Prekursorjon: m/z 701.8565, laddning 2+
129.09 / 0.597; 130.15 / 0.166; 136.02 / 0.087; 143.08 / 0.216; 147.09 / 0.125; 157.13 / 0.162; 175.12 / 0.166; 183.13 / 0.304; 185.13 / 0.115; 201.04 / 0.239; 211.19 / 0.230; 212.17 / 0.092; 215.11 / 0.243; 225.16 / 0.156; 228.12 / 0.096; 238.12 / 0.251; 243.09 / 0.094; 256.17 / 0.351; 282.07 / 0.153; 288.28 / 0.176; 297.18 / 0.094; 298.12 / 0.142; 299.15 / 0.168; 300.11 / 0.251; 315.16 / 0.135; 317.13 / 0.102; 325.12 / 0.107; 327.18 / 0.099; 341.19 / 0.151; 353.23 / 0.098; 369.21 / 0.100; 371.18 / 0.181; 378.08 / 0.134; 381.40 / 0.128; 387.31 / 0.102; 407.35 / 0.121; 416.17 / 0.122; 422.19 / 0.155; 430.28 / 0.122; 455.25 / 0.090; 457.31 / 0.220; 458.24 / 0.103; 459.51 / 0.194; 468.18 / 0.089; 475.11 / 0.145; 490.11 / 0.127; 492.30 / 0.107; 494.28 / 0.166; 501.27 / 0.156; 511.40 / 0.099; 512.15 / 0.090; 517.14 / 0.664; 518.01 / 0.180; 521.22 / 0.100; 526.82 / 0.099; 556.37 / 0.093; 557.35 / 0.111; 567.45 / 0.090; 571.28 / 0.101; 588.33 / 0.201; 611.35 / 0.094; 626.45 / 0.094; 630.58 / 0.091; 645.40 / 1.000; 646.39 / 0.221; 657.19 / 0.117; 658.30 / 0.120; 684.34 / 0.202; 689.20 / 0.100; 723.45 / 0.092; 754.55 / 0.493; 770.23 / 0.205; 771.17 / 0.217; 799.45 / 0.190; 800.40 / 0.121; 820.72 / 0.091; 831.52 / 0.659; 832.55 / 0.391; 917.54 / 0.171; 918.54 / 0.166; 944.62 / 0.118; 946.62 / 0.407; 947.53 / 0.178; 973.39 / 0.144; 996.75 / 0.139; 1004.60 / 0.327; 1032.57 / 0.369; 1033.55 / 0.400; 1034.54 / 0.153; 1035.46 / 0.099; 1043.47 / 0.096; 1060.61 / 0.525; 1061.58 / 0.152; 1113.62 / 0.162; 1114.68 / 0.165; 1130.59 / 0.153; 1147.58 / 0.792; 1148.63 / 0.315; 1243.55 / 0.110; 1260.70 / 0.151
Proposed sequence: AALSNDWGSNVIR [very high, 99%]
Formula: C60H95N19O20
Theoretical neutral mass: 1401.7001 Da
Species: Ruminiclostridium cellulolyticum
Measured neutral mass: 1401.698 Da
Specificity: one end was not made by the enzyme
Fragment assignments: y1 175.12 | y2 288.28 | y3 387.31 | y4 501.27 | y5 588.33 | y6 645.40 | y7 831.52 | y8 946.62 | y9 1060.61 | y10 1147.58 | y11 1260.70 | b2 143.08 | b3 256.17 | b5 457.31 | y1-H2O 157.13 | y10-NH3 1130.59 | b3-H2O 238.12 | a3 228.12 | y6 13C 646.39 | y7 13C 832.55 | y8 13C 947.53 | y9 13C 1061.58 | y10 13C 1148.63

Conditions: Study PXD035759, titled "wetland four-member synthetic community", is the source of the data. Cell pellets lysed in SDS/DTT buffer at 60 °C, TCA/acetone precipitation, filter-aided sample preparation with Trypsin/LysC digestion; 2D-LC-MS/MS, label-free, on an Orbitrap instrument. Sample details: organism: Ruminiclostridium cellulolyticum + Desulfovibrio vulgaris + Methanospirillum hungatei + Methanosaeta concilii; strain: H10 + Hildenborough + JF-1 + GP6; material: cells (quad-culture cell pellet); medium: modified VM medium with 10 g/L cellulose. Protease for the digest: trypsin. The fragmentation method was HCD, and the measurements were made on LTQ Orbitrap Elite. Expect fragment mass errors of up to 0.5 m/z.